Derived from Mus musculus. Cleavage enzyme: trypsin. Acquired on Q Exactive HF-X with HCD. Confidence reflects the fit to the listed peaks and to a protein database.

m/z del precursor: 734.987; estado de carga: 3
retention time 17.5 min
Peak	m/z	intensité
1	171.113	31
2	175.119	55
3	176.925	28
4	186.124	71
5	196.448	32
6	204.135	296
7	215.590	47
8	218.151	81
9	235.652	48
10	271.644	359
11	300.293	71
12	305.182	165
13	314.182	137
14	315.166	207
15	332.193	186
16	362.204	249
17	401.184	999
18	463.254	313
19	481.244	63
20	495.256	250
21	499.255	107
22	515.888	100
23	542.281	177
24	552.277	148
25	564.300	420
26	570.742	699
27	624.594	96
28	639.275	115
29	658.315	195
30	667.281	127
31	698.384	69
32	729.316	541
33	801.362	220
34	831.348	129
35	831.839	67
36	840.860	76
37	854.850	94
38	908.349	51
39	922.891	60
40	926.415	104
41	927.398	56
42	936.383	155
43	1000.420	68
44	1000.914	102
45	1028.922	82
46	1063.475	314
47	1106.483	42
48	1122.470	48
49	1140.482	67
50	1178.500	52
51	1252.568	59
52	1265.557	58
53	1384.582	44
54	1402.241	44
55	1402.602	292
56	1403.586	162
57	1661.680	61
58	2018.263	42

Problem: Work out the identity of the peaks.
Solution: 186.124 [y2-H2O], 204.135 [y2], 271.644 [b4++], 314.182 [y3-H2O], 315.166 [y3-NH3], 332.193 [y3], 401.184 [b7++], 495.256 [y4], 542.281 [b4], 570.742 [b10++], 639.275 [b11++], 658.315 [y5], 729.316 [parent-NH3+++], 801.362 [b7], 831.348 [y14++], 854.850 [b14++], 926.415 [y7], 936.383 [b15++], 1000.420 [b16++], 1000.914 [b16++ M+1], 1028.922 [b17++], 1063.475 [y8], 1122.470 [b10-H2O], 1140.482 [b10], 1178.500 [y9], 1265.557 [y10], 1384.582 [y11-H2O], 1402.602 [y11], 1661.680 [y14]

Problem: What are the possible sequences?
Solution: RRNDSGDHSDHMHYYQGK
Chance of being right: 99%
Close rivals: none

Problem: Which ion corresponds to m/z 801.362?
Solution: The peak at m/z 801.362 is assigned to b7, which represents the first 7 residues (RRNDSGD), charge 1+.